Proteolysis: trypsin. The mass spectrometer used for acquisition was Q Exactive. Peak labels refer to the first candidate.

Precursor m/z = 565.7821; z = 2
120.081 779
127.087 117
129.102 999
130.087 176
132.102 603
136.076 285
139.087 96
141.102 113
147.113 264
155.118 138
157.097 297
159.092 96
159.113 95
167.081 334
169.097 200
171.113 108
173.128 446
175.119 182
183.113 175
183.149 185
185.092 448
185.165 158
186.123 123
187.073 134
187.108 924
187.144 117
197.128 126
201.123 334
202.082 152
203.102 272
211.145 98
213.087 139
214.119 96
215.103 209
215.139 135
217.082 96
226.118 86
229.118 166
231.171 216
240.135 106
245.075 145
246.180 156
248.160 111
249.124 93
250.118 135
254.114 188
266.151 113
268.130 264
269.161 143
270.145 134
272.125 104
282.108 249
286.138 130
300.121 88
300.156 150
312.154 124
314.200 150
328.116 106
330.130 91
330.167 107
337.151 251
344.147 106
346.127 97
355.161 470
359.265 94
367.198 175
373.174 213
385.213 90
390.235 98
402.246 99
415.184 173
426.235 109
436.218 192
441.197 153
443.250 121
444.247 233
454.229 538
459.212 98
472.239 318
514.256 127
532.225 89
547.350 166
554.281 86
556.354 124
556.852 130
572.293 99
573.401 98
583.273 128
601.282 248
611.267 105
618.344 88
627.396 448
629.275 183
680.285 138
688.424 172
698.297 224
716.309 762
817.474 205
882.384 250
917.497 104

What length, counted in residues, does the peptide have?
The peptide is 11 residues long.

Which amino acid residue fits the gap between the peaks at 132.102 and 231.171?
The residue matching the gap of 99.069 is valine (V), residue mass 99.068.

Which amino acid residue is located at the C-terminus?
The residue is leucine or isoleucine (L/I).

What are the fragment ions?
y1 +L 132.102
y2 +V 231.171
b2 +SP 185.092
b3 +S 272.125
b4 +T 373.174
b5 +V 472.239
b6 +E 601.282
b7 +D 716.309
b2-H2O 167.081
b3-H2O 254.114
b4-H2O 355.161
b5-H2O 454.229
b6-H2O 583.273
b7-H2O 698.297
b9-H2O 882.384
a2 157.097
a5 444.247
internal PST-H2O 268.130
internal DPS-H2O 282.108
internal PST 286.138
internal DPS 300.121
internal TVE-H2O 312.154
internal TVE 330.167
internal VED 344.147
internal VEDP 441.197
internal PSTVED 629.275

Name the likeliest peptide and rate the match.
SPSTVEDPSVL - 0.99

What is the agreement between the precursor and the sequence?
The error is -0.6 ppm, given a calculated m/z of 565.7824.